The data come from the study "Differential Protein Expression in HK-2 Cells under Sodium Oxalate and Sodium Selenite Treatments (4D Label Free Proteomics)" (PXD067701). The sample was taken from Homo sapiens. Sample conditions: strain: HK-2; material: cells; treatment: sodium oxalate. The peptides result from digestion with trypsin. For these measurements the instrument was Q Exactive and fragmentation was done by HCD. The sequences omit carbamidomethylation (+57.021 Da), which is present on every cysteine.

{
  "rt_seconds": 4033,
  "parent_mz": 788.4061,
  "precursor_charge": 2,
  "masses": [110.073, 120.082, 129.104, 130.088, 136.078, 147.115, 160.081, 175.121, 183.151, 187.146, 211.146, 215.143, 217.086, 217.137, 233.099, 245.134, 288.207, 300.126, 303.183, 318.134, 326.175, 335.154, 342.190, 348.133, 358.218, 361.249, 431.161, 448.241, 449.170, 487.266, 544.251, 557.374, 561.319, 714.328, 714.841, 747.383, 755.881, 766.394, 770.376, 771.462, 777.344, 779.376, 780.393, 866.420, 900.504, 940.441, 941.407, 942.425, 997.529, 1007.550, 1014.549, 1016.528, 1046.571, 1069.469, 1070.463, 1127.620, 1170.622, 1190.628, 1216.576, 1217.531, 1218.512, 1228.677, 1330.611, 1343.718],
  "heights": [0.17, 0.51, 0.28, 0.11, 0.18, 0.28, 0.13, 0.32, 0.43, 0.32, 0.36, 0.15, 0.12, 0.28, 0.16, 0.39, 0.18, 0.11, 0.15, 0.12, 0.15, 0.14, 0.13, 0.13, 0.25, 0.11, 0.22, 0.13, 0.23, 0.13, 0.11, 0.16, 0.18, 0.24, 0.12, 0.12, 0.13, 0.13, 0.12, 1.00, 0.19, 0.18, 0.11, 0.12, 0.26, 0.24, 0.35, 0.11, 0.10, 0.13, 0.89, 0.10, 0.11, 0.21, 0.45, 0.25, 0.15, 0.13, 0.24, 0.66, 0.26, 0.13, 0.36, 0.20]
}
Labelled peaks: y1 = 175.121, b2 = 233.099, int(TDT) = 318.134, y2 = 335.154, b4-18 = 431.161, y3 = 448.241, b4 = 449.170, b5-18 = 544.251, y4 = 561.319, y6 = 771.462, y7 = 900.504, y8-17 = 997.529, y8 = 1014.549, y9 = 1127.620, y10 = 1228.677, y11 = 1343.718
ID: MTDTINEPILLCR [99%]
Elemental formula: C66H114N18O22S2
Calculated monoisotopic mass: 1574.7796 Da
Precursor mass error: +11.4 ppm
Intensity explained: 30%
Bonds covered: 10 of 12
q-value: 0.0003
From protein: Asparagine--tRNA ligase, cytoplasmic (NARS1, O43776)
Location: 427-439
Neutral mass: 1574.798 Da
Peptide ends: one end was not made by the enzyme
Order not shown by the fragments: M1-T2, P8-I9